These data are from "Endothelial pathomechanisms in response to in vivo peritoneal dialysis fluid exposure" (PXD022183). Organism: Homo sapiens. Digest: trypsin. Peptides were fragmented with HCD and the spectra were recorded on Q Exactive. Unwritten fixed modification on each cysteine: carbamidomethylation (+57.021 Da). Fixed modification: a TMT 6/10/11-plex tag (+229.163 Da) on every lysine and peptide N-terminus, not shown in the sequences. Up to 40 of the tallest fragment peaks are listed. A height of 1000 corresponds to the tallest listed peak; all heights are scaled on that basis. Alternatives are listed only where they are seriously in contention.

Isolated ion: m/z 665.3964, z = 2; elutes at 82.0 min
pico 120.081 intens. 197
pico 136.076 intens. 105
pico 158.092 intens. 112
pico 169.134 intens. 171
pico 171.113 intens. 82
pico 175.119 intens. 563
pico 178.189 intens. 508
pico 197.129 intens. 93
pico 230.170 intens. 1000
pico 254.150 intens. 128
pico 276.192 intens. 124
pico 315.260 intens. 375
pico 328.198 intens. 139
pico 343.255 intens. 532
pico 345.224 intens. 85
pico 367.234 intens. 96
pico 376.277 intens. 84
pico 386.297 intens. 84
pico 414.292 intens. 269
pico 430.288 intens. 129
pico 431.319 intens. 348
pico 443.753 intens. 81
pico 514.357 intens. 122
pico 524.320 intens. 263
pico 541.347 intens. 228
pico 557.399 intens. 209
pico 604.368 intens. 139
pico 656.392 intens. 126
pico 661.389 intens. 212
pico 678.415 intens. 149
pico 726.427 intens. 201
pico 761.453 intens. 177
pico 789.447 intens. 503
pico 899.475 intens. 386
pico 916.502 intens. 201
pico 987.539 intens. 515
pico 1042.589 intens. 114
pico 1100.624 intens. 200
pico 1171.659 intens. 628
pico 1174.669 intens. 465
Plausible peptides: {"LAW[Trp->Kynurenin]GQPVGLR": "high, 90%"}
Modified residues: oxidation to kynurenine on W3 | Theoretical neutral mass: 1328.7768 Da | Matched intensity: 67% | Backbone bonds with an ion: 8 of 9 | Protein's organism: Homo sapiens | Precursor neutral mass: 1328.778 Da
Explained peaks:
158.09  y1-NH3
169.13  int PV-CO
171.11  int GL
175.12  y1
197.13  int PV
230.17  whole tag
254.15  int PVG
315.26  a1
328.20  y3-NH3
343.26  b1
345.22  y3
367.23  int PVGL
386.30  a2
414.29  b2
524.32  y5-NH3
541.35  y5
604.37  b3
656.39  parent-H2O 2+
661.39  b4
726.43  y7
761.45  a5
789.45  b5
899.48  y8-NH3
916.50  y8
987.54  y9
1042.59  b8